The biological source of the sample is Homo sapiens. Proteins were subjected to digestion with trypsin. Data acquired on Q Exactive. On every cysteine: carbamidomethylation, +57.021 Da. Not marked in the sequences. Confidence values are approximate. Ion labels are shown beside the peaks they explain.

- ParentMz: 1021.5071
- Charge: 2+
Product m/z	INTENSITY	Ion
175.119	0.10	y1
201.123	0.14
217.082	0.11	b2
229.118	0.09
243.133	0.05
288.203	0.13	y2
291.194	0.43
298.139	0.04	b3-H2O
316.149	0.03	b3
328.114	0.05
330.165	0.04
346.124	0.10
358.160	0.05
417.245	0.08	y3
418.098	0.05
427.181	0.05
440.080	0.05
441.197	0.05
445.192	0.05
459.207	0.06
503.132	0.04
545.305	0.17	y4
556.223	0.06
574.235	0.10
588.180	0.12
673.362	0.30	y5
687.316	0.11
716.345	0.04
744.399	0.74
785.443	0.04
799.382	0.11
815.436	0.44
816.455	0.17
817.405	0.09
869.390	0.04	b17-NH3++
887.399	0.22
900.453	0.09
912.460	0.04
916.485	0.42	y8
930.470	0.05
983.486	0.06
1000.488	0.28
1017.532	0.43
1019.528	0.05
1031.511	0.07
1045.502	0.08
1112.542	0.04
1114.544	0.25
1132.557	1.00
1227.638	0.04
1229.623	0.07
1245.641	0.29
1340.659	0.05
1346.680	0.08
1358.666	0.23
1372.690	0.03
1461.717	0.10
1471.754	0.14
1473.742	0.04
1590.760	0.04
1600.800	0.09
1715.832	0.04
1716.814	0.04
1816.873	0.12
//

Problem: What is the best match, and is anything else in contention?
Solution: SEVNPARMGPSVGSQQELR, probability 0.99

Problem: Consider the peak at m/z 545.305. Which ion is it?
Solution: m/z 545.305 is due to y4, that is, the last 4 residues (QELR), charge 1+.

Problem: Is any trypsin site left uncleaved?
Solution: 1 left uncut: after R7.